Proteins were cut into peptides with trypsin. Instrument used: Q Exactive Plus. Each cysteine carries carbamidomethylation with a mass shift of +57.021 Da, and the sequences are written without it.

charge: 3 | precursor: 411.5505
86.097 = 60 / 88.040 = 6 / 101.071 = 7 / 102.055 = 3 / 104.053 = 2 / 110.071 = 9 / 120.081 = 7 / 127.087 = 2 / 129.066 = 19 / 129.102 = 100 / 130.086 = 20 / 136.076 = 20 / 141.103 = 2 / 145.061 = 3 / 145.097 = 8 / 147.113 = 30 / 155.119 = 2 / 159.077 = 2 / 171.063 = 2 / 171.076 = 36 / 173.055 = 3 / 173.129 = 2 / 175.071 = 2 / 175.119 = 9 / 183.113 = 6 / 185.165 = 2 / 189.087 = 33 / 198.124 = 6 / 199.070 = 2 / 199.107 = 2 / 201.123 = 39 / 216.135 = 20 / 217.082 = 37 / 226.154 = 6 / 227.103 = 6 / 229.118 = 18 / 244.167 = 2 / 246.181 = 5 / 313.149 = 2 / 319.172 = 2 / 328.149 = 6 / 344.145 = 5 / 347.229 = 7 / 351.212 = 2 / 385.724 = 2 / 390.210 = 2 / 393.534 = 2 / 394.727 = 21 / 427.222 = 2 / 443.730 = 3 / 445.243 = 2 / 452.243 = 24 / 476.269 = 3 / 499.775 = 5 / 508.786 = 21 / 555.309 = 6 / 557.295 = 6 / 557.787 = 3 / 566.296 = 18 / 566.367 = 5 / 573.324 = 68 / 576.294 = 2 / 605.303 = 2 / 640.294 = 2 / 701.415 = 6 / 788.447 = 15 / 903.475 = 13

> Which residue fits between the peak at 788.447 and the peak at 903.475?
For a gap of 115.028, the match is aspartate (D), with residue mass 115.027.

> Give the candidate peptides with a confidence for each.
TDLDSKPETVK
Confidence in the match: 0.99
Alternatives: none

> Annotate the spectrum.
129.102 y1-H2O
573.324 y5
86.097 imm L/I
201.123 int TV
217.082 b2
189.087 a2
147.113 y1
452.243 y8 2+
394.727 y7 2+
508.786 y9 2+
130.086 y1-NH3
216.135 int SK
229.118 int DL
566.296 y10 2+
788.447 y7
903.475 y8
347.229 y3
198.124 int SK-H2O
555.309 y5-H2O
227.103 int PE
701.415 y6
88.040 imm D
557.295 y10-H2O 2+
226.154 int KP
328.149 int PET
183.113 int TV-H2O
246.181 y2
344.145 int DLD
499.775 y9-H2O 2+
557.787 y10-NH3 2+
102.055 imm E
476.269 y4
443.730 y8-NH3 2+
351.212 y6 2+
385.724 y7-H2O 2+
199.107 int PE-CO
173.129 int TV-CO
199.070 b2-H2O

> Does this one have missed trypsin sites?
No.

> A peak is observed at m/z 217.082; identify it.
Identity of m/z 217.082: b2 - the first 2 residues (TD), charge 1+.

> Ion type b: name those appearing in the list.
b2.